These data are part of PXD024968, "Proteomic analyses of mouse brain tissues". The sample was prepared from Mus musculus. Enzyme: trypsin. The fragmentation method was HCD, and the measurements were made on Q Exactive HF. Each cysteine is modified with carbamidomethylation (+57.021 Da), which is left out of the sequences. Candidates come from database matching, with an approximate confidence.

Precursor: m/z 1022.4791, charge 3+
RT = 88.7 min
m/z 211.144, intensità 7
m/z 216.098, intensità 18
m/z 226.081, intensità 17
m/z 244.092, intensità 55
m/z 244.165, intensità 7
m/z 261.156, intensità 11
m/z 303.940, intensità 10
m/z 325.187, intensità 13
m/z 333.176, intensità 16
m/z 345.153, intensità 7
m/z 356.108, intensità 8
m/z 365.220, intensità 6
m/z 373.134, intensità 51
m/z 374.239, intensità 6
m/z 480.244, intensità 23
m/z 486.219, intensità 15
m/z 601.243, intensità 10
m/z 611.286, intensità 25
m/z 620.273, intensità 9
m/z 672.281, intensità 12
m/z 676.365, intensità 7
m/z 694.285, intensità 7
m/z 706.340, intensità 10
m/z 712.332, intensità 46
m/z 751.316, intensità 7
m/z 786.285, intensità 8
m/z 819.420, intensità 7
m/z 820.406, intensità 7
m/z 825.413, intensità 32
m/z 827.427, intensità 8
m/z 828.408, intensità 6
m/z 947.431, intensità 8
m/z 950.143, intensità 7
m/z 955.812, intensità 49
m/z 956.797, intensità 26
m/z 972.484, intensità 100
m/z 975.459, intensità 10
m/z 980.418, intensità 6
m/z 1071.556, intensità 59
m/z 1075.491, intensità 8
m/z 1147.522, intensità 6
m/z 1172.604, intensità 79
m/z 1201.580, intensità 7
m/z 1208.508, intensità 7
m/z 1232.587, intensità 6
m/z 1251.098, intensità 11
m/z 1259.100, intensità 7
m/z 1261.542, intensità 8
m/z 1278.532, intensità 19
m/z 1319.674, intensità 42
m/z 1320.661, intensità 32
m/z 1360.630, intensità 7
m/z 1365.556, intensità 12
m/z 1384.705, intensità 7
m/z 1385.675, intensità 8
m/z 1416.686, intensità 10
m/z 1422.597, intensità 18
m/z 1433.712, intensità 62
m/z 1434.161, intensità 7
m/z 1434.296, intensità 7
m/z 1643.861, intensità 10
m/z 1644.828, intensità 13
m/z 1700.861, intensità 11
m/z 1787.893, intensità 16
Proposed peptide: NEELDAMM[Oxidation]KEASGPINFTVFLTMFGEK, 55% / NEELDAM[Oxidation]MKEASGPINFTVFLTMFGEK, 45%
Neutral mass: 3064.415 Da
Identified fragments for the first candidate:
- y3, 333.18
- y4, 480.24
- y5, 611.29
- y6, 712.33
- y7, 825.41
- y8, 972.48
- y9, 1071.56
- y10, 1172.60
- y11, 1319.67
- y12, 1433.71
- y14, 1643.86
- y15, 1700.86
- y16, 1787.89
- b2, 244.09
- b3, 373.13
- b4, 486.22
- b5, 601.24
- b6, 672.28
- b11, 1278.53
- b12, 1365.56
- b13, 1422.60
- b17^2, 947.43
- y12-NH3, 1416.69
- b2-H2O, 226.08
- b3-NH3, 356.11
- b7-NH3, 786.29
- b14-H2O^2, 751.32
- a2, 216.10
- int. PI, 211.14
- int. PIN, 325.19